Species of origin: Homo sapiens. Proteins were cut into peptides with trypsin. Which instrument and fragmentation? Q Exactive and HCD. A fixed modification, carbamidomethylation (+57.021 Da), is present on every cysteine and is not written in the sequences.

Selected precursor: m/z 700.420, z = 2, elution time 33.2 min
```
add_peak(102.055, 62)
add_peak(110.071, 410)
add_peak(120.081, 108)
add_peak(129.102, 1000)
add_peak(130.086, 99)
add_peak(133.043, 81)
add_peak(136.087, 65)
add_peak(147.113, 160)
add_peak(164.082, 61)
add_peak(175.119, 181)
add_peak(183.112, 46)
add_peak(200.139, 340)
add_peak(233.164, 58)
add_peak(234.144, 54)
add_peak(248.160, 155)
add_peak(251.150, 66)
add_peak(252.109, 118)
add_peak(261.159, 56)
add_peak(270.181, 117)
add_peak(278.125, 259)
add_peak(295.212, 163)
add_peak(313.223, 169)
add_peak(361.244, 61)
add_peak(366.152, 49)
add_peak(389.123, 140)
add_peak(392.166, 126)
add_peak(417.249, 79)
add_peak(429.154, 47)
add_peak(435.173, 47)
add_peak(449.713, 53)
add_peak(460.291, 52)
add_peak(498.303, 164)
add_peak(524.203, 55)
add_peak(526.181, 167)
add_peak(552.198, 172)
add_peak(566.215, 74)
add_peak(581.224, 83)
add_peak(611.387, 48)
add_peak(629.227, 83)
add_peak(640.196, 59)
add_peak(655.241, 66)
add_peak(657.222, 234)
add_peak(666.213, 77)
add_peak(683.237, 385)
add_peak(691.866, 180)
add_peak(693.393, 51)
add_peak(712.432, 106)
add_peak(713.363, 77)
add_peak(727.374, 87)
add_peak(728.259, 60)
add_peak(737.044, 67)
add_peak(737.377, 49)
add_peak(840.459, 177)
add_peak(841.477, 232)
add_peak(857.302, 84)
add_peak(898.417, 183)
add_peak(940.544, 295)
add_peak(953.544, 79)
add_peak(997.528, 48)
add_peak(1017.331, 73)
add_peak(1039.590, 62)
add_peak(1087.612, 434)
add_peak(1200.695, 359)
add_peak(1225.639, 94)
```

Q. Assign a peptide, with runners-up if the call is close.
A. AKLFVETLHITK
How sure: near certain, 99%
Next best: none close

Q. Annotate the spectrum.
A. imm(E) 102.055 | imm(H) 110.071 | imm(F) 120.081 | y1-H2O 129.102 | y1-NH3 130.086 | y1 147.113 | b2-NH3 183.112 | b2 200.139 | y2 248.160 | b3-H2O 295.212 | b3 313.223 | y3 361.244 | b4 460.291 | y4 498.303 | y5 611.387 | y6 712.432 | y7 841.477 | y8 940.544 | b9 1039.590 | y9 1087.612 | y10 1200.695

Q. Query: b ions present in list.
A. b2, b3, b4 and b9.

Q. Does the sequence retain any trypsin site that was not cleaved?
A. Missed cleavages: 1; C-terminal to K2.

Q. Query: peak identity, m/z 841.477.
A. m/z 841.477 represents y7, namely the last 7 residues (ETLHITK), charge 1+.

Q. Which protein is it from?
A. Titin (TTN, Q8WZ42), residues 2875 to 2886.